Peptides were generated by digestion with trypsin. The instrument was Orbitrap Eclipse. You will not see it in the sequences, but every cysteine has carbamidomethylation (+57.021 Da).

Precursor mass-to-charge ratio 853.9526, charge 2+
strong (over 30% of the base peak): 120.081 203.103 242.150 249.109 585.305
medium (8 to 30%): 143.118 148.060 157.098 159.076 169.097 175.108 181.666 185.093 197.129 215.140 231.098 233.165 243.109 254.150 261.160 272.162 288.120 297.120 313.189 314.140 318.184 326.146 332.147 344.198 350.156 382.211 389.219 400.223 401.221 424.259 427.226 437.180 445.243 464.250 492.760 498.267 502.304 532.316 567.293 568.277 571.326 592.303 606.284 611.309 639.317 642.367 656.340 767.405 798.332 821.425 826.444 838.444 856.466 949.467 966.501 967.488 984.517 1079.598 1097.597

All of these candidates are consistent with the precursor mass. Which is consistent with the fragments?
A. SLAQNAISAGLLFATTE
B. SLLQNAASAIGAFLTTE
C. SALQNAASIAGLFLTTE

Choice C, SALQNAASIAGLFLTTE. The counts of b and y ions that match are 7 for A, 5 for B and 11 for C.

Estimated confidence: 0.99
Ion assignments:
148.060 → y1
249.109 → y2
350.156 → y3
159.076 → b2
272.162 → b3
400.223 → b4
585.305 → b6
656.340 → b7
856.466 → b9
984.517 → b11
1097.597 → b12
231.098 → y2-H2O
332.147 → y3-H2O
592.303 → y5-H2O
254.150 → b3-H2O
382.211 → b4-H2O
567.293 → b6-H2O
568.277 → b6-NH3
639.317 → b7-NH3
838.444 → b9-H2O
966.501 → b11-H2O
967.488 → b11-NH3
1079.598 → b12-H2O
175.108 → internal TT-CO
185.093 → internal TT-H2O
197.129 → internal LT-H2O
203.103 → internal TT
215.140 → internal LT
233.165 → internal LF-CO
242.150 → internal LQ
243.109 → internal QN
261.160 → internal LF
313.189 → internal ALQ
318.184 → internal GLF
389.219 → internal AGLF
120.081 → imm(F)